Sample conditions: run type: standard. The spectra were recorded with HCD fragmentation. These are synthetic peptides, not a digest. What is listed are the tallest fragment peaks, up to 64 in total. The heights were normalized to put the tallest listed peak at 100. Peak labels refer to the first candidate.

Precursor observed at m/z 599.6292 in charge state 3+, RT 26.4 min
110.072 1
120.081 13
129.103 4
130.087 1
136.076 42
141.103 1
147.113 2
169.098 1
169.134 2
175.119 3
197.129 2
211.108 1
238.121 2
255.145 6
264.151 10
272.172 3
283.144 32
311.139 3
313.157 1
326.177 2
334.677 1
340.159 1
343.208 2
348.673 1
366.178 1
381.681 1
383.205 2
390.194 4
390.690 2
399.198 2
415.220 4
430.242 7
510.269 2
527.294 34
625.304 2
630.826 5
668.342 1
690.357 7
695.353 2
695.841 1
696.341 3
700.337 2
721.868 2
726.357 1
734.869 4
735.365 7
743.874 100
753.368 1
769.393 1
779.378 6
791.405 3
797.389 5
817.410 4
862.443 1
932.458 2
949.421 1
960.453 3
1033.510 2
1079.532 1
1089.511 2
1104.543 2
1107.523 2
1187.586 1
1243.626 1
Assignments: 175.119 y1 +R, 272.172 y2 +P, 343.208 y3 +A, 430.242 y4 +S, 527.294 y5 +P, 264.151 y5++, 690.357 y6 +Y, 791.405 y7 +T, 862.443 y8 +A, 1033.510 y10 +GN, 1104.543 y11 +A, 630.826 y12++ +R, 695.353 y13++ +E, 743.874 y14++ +P, 817.410 y15++ +F, 311.139 b2 +YF, 1107.523 b10, 255.145 y2-NH3, 510.269 y5-NH3, 1243.626 y12-NH3, 734.869 y14-H2O++, 735.365 y14-NH3++, 1089.511 b10-H2O, 283.144 a2, 1079.532 a10, 141.103 int AP-CO, 169.098 int AP, 383.205 int PER, 625.304 int PERAGN, 120.081 F immonium, 136.076 Y immonium
Ranked matches:
1. YFPERAGNATYPSAPR - very high, 99%
Elemental formula: C81H117N23O24; Theoretical neutral mass: 1795.8642 Da; Precursor error: +0.9 ppm